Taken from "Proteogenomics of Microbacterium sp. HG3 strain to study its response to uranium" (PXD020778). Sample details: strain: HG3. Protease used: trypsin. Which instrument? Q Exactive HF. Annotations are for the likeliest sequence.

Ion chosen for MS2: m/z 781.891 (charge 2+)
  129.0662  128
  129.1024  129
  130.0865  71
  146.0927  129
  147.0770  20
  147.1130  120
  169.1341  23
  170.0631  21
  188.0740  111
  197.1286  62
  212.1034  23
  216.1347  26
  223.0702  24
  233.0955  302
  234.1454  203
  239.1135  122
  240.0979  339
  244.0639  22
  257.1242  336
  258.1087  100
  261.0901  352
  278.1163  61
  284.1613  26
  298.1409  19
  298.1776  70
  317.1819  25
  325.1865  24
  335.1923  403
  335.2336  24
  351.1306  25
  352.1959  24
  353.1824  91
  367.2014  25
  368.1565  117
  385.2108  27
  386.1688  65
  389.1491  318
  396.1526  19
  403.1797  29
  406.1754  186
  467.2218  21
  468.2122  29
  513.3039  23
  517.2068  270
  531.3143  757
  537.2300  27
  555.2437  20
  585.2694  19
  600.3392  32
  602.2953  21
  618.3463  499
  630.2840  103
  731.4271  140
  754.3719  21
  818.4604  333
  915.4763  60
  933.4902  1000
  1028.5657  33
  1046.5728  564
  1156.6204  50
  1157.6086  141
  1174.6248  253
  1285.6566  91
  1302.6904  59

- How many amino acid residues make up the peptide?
  14 residues.

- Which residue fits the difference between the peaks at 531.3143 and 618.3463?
  A gap of 87.0320 fits serine (S), residue mass 87.0320.

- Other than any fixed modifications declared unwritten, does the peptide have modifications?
  No reportable modification.

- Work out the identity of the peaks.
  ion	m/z
y1	147.1130
y2	234.1454
y3	335.1923
y5	531.3143
y6	618.3463
y7	731.4271
y8	818.4604
y9	933.4902
y10	1046.5728
y11	1174.6248
y12	1302.6904
b2	261.0901
b3	389.1491
b4	517.2068
y1-18	129.1024
y1-17	130.0865
y2-18	216.1347
y3-18	317.1819
y5-18	513.3039
y6-18	600.3392
y9-18	915.4763
y10-18	1028.5657
y11-18	1156.6204
y11-17	1157.6086
y12-17	1285.6566
a2	233.0955
int. PV-28	169.1341
int. PV	197.1286
int. EQ-18	240.0979
int. QQ	257.1242
int. EQ	258.1087
int. SPV	284.1613
int. LSP	298.1776
int. EQQ-18	368.1565
int. SLSP	385.2108
int. EQQ	386.1688
int. DSLS	403.1797

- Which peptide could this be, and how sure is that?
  {"MEQQIDSLSPVTSK": "99%"}

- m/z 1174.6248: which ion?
  The signal at m/z 1174.6248 corresponds to y11, namely the last 11 residues (QIDSLSPVTSK), charge 1+.